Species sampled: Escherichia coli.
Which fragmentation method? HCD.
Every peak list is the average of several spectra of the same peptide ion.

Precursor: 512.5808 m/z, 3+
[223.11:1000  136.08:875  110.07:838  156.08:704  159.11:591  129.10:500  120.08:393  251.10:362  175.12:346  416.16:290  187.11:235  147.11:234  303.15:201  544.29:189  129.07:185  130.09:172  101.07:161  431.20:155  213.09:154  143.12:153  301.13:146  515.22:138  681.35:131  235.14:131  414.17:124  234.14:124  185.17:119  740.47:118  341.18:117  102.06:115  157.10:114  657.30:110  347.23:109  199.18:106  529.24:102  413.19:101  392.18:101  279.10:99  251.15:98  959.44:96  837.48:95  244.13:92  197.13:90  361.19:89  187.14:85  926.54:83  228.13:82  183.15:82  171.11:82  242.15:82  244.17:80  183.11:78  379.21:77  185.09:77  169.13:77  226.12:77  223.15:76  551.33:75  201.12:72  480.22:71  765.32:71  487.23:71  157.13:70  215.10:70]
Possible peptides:
1. AGVSYVDYHIQFH - 0.99
Elemental formula: C72H98N18O20 | Theoretical neutral mass: 1534.7205 Da | Intensity explained: 44% | Bonds covered: 8 of 12 | Source protein: Xaa-Pro dipeptidase (pepQ, P21165) | Residues: 290-302 | Residues whose order the peaks leave open: A1-G2, S4-V6, D7-Y8
Ion assignments: 156.08 -> y1 +H, 303.15 -> y2 +F, 431.20 -> y3 +Q, 544.29 -> y4 +I, 681.35 -> y5 +H, 341.18 -> y5++, 959.44 -> y7 +DY, 480.22 -> y7++, 129.07 -> b2 +AG, 228.13 -> b3 +V, 413.19 -> y3-H2O, 414.17 -> y3-NH3, 101.07 -> a2, 226.12 -> int(GVS-H2O), 244.13 -> int(GVS), 379.21 -> int(HIQ), 416.16 -> int(DYH), 515.22 -> int(VDYH), 529.24 -> int(DYHI), 110.07 -> imm. H, 120.08 -> imm. F, 136.08 -> imm. Y